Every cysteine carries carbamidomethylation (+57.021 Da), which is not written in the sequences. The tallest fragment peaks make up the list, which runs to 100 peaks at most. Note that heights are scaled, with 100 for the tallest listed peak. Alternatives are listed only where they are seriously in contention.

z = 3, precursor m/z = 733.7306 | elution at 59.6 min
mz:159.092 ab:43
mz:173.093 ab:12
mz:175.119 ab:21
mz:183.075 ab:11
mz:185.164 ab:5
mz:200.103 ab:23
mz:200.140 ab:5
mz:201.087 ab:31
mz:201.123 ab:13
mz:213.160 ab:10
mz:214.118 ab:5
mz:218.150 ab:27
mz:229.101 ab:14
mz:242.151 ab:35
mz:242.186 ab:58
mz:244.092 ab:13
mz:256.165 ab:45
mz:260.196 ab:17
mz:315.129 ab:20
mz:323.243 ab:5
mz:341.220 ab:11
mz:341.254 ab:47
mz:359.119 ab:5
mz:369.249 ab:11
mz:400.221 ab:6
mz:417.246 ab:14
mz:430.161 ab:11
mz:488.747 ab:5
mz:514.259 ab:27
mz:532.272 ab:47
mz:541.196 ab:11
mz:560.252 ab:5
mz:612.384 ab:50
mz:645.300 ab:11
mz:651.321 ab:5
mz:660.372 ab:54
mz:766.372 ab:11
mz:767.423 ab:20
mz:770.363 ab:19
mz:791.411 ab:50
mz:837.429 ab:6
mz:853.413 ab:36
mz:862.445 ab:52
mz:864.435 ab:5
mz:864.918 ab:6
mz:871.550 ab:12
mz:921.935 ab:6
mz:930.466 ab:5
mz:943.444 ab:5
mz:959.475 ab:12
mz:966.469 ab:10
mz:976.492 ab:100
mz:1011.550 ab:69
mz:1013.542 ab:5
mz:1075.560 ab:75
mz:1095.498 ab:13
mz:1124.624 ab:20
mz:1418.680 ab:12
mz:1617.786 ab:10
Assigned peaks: {"218.15": "y2", "417.25": "y4", "532.27": "y5", "660.37": "y6", "791.41": "y7", "862.45": "y8", "976.49": "y9", "488.75": "y9++", "1075.56": "y10", "1418.68": "y13", "1617.79": "y15", "242.19": "b2", "341.25": "b3", "1011.55": "b9", "1124.62": "b10", "200.14": "y2-H2O", "201.12": "y2-NH3", "400.22": "y4-NH3", "514.26": "y5-H2O", "959.48": "y9-NH3", "864.44": "y16-H2O++", "864.92": "y16-NH3++", "323.24": "b3-H2O", "185.16": "int VL-CO", "200.10": "int QA", "213.16": "int VL", "214.12": "int VN", "242.15": "int LQ", "244.09": "int QD", "315.13": "int AQD", "341.22": "int VLQ", "359.12": "int QDD"}
Putative peptide: IKVLQAQDDIVNAMKDQAAK
Est. probability: 99%
Chemical formula: C94H163N27O31S | Calculated mass: 2198.1729 Da | Error: -1.3 ppm | Share of listed intensity explained: 65% | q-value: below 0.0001 | Precursor neutral mass: 2198.170 Da | Residues the ladder does not order: I1-K2, L4-Q5, A6-Q7, Q17-A18, A19-K20

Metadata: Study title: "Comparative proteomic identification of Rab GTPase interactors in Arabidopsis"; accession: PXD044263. The sample material stems from Arabidopsis thaliana. Conditions of this sample: strain: Col-0; material: roots; treatment: naphthyl acetic acid; dose: 5 µM; time: 3 days after treatment (17 days growth); medium: 0.3x Murashige and Skoog, 1% sucrose, liquid; extract: anti-GFP co-immunoprecipitation of crosslinked microsomes. Protease used: trypsin. The mass spectrometer was Q Exactive.